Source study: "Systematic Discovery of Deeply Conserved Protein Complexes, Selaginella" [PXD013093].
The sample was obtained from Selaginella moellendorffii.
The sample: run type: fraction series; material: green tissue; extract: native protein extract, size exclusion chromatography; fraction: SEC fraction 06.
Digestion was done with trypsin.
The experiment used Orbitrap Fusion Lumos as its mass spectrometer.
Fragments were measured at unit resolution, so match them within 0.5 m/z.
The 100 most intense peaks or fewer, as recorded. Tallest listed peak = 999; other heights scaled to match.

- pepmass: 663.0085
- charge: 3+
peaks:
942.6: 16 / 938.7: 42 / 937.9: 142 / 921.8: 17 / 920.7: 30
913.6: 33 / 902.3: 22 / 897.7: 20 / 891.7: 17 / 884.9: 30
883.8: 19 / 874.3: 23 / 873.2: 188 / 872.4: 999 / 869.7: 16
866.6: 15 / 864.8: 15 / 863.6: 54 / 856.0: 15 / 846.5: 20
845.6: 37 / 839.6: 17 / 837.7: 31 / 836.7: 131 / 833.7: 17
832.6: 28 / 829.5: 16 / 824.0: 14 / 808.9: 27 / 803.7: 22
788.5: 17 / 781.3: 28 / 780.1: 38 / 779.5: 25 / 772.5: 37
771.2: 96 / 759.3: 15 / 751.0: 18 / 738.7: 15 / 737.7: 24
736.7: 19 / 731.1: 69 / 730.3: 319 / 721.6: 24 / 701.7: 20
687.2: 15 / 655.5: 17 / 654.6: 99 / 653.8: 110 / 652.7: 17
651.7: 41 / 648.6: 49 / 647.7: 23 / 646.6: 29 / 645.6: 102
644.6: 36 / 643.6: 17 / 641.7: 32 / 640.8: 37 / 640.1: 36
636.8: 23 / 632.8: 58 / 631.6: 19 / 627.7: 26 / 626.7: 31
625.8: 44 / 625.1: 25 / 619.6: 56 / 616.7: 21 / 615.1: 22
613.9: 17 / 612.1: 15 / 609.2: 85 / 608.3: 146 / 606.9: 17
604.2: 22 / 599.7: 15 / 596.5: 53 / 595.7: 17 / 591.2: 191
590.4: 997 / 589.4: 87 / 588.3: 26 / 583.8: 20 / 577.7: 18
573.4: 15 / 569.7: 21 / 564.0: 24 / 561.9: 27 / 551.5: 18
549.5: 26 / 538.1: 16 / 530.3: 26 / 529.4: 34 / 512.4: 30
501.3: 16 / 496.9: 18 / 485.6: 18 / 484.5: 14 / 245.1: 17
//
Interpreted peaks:
* 730.3 = y13^2
* 779.5 = y14^2 +V
* 836.7 = y15^2 +N
* 872.4 = y16^2 +A
* 937.9 = y17^2 +M
* 529.4 = b5
* 608.3 = b6-H2O
Putative IDs:
#1 IMANVPGWVVGESVYHTK (0.99)
Theoretical neutral mass: 1986.0033 Da | Precursor error: +0.2 ppm | Intensity explained: 31% | Bonds covered: 5 of 17 | Observed mass: 1986.004 Da | Residues whose order the peaks leave open: P6-K18